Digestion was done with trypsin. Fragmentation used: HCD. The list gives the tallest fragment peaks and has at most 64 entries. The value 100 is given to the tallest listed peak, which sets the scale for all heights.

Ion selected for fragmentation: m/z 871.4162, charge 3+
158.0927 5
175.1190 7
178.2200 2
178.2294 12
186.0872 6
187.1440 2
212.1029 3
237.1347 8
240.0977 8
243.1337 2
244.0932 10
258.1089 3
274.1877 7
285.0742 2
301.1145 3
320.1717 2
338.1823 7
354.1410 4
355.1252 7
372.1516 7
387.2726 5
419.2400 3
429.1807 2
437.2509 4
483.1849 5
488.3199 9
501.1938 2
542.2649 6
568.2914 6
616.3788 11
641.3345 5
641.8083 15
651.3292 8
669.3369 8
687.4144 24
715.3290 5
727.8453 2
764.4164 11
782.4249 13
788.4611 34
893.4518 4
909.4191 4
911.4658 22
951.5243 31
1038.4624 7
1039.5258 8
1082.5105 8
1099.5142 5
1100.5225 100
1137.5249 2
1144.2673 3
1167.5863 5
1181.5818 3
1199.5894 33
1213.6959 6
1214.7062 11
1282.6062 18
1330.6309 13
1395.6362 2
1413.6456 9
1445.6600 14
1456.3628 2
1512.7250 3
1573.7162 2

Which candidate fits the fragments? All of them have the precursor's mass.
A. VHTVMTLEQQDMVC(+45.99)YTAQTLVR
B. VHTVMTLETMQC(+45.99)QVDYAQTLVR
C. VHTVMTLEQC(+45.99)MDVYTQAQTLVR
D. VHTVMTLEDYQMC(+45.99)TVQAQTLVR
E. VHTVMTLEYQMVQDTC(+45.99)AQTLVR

Answer: A, VHTVMTLEQQDMVC(+45.99)YTAQTLVR.

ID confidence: confident, 99%
Fragment matches: y9 (1100.5225), y7 (788.4611), y10 (1199.5894), y8 (951.5243), y6 (687.4144), b8 (911.4658), b11 (1282.6062), b11²⁺ (641.8083), y12 (1445.6600), y11 (1330.6309), b7 (782.4249), y5 (616.3788), b7-H2O (764.4164), internal QD (244.0932), b12 (1413.6456), y4 (488.3199), b6-H2O (651.3292), b9 (1039.5258), b2 (237.1347), b6 (669.3369), y9-H2O (1082.5105), internal EQ-H2O (240.0977), b3 (338.1823), y2 (274.1877), y1 (175.1190), internal QQD (372.1516), b5 (568.2914), b10 (1167.5863), y1-NH3 (158.0927), y3 (387.2726), b8-H2O (893.4518), b4 (437.2509), internal EQ (258.1089), b13 (1512.7250), b4-H2O (419.2400), y10-H2O (1181.5818), internal LE (243.1337), y13 (1573.7162), b3-H2O (320.1717), internal EQQD (501.1938), b12-H2O (1395.6362)